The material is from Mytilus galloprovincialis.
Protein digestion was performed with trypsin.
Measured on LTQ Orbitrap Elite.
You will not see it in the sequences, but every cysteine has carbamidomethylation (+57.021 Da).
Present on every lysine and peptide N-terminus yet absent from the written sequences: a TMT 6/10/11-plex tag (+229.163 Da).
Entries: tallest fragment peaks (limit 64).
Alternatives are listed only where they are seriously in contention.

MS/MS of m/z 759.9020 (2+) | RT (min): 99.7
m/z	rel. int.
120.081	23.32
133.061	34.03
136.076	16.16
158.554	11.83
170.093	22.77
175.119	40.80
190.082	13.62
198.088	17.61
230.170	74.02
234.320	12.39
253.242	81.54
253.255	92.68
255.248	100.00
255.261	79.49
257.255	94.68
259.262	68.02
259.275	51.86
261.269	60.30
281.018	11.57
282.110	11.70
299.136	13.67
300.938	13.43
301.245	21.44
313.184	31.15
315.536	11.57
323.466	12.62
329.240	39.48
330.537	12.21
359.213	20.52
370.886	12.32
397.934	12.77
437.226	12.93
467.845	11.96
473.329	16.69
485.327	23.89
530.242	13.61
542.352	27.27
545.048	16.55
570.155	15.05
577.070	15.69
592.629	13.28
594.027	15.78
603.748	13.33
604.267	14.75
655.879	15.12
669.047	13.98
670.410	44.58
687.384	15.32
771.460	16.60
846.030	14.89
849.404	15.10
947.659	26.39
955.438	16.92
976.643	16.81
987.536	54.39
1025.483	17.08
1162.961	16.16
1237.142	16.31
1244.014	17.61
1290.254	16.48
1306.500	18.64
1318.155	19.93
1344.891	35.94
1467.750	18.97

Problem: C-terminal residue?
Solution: That is asparagine (N).

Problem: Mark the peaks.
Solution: y1 = 133.06, y2 = 190.08, y9 = 849.40, b1 = 329.24, b3 = 485.33, b4 = 542.35, b5 = 670.41, b6 = 771.46, b8 = 987.54, a1 = 301.25, intact tag = 230.17

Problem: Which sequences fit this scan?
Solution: VVGGQTTDVSVGGN
Confidence: 0.99

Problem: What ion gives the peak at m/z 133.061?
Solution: The peak at m/z 133.061 is assigned to y1, which represents the last residue (N), charge 1+.

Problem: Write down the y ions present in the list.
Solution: y1, y2 and y9.